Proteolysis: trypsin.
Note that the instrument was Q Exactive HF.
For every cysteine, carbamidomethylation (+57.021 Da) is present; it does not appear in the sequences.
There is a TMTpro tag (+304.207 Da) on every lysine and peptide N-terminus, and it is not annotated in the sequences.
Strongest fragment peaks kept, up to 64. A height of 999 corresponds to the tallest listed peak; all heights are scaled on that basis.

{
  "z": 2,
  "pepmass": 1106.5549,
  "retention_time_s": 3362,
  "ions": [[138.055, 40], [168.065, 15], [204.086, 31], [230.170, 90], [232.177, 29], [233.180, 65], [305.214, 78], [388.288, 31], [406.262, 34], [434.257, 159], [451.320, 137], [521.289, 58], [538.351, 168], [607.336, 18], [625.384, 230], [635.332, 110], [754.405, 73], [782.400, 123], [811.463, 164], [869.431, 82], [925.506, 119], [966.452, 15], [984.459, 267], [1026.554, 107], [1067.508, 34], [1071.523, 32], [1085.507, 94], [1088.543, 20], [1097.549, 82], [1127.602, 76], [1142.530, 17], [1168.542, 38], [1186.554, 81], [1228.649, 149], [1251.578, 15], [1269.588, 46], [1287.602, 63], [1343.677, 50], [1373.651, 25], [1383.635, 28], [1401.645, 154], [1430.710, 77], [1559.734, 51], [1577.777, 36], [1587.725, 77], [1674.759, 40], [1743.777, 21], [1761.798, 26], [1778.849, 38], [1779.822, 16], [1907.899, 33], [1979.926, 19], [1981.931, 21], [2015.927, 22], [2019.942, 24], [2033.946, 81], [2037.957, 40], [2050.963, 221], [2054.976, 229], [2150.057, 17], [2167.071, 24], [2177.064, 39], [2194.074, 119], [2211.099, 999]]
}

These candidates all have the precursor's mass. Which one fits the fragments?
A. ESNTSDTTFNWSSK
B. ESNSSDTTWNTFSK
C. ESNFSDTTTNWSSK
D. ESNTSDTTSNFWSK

Candidate C. The b and y ion matches total 15 for A, 9 for B, 25 for C and 9 for D.

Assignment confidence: 99%
Explained peaks: 305.214 intact tag, 406.262 a1, 434.257 b1, 451.320 y1, 521.289 b2, 538.351 y2, 607.336 a3, 625.384 y3, 635.332 b3, 754.405 a4, 782.400 b4, 811.463 y4, 869.431 b5, 925.506 y5, 966.452 b6-H2O, 984.459 b6, 1026.554 y6, 1085.507 b7, 1097.549 p-H2O^2, 1127.602 y7, 1168.542 b8-H2O, 1186.554 b8, 1228.649 y8, 1269.588 b9-H2O, 1287.602 b9, 1343.677 y9, 1373.651 a10, 1383.635 b10-H2O, 1401.645 b10, 1430.710 y10, 1559.734 a11, 1577.777 y11, 1587.725 b11, 1674.759 b12, 1743.777 b13-H2O, 1761.798 b13, 1778.849 y13